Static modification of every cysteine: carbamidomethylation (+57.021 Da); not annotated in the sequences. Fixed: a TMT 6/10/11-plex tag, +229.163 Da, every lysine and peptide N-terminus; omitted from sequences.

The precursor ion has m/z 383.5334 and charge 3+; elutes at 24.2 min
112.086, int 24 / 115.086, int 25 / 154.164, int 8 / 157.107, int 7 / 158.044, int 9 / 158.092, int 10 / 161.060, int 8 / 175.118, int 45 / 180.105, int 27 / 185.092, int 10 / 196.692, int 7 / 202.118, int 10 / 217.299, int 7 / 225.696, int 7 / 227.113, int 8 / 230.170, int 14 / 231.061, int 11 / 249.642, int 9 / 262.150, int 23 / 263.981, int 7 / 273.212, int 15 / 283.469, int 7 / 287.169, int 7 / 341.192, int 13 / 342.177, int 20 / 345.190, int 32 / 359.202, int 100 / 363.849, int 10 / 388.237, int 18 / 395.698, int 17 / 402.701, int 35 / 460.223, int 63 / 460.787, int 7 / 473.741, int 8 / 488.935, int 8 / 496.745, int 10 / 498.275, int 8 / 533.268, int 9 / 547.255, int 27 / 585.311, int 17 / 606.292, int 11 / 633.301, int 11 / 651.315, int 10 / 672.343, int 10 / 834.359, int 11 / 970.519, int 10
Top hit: DDSSRPSR
Est. probability: 99%
Modifications: only the fixed ones | Precursor mass error: -0.1 ppm | Matched intensity: 66% | Backbone bonds with an ion: 6 of 7 | Protein: Bcl-2-like protein 12 (BCL2L12, Q9HB09) | Position in protein: 173-180 | Neutral mass: 1147.578 Da
Fragment ions: 175.118: y1 +R, 262.150: y2 +S, 359.202: y3 +P, 180.105: y3++, 345.190: y6++ +SSR, 402.701: y7++ +D, 460.223: b2 +DD, 547.255: b3 +S, 395.698: b5++ +SR, 157.107: y1-H2O, 158.092: y1-NH3, 341.192: y3-H2O, 342.177: y3-NH3, 498.275: y4-NH3, 249.642: y4-NH3++, 585.311: y5-NH3, 672.343: y6-NH3, 185.092: internal PS, 112.086: imm(R-NH3), 230.170: whole tag

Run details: Species sampled: Homo sapiens. The sample: strain: MIA PaCa-2; material: cells. Enzymatic digestion was performed using trypsin. Instrument: Q Exactive.